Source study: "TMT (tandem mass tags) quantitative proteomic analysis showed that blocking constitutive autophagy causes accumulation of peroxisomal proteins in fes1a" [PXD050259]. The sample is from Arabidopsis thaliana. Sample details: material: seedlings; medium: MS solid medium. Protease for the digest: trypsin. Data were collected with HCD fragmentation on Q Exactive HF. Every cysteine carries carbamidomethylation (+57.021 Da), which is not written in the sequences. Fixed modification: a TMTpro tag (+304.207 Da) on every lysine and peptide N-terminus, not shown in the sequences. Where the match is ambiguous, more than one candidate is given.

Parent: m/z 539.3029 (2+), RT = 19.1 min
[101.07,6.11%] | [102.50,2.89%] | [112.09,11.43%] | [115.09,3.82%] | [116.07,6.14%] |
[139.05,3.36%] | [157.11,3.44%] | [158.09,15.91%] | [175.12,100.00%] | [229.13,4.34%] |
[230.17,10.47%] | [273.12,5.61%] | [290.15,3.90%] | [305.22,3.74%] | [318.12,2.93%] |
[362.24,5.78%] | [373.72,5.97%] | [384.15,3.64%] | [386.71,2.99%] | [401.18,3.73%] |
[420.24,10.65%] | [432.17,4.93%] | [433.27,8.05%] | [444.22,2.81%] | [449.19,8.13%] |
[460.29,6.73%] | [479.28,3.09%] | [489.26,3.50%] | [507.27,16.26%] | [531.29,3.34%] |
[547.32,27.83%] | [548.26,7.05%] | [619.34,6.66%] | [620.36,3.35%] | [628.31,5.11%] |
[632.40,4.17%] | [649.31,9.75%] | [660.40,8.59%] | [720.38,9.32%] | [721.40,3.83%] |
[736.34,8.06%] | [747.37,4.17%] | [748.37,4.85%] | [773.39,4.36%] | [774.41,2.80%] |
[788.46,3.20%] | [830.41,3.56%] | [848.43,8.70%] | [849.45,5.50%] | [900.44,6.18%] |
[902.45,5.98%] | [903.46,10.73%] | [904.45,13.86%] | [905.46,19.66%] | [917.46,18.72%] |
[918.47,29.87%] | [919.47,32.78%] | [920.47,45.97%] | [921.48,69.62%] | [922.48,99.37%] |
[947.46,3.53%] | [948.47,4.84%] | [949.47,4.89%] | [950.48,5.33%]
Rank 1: GANLQDR, probability 0.99
Modified residues: only the fixed ones; Chemical formula: C38[13C]7H77N13[15N]2O15; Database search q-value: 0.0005
Explained peaks: y1 (175.12), b3 (547.32), y1-NH3 (158.09), Imm-R-NH3 (112.09), b4 (660.40), b2 (433.27), Imm-Q (101.07), b1 (362.24), y2-NH3 (273.12), y5-NH3 (628.31), a4 (632.40), y2 (290.15), tag ion (305.22), y3-NH3 (401.18), y1-H2O (157.11), y4 (531.29), b5 (788.46)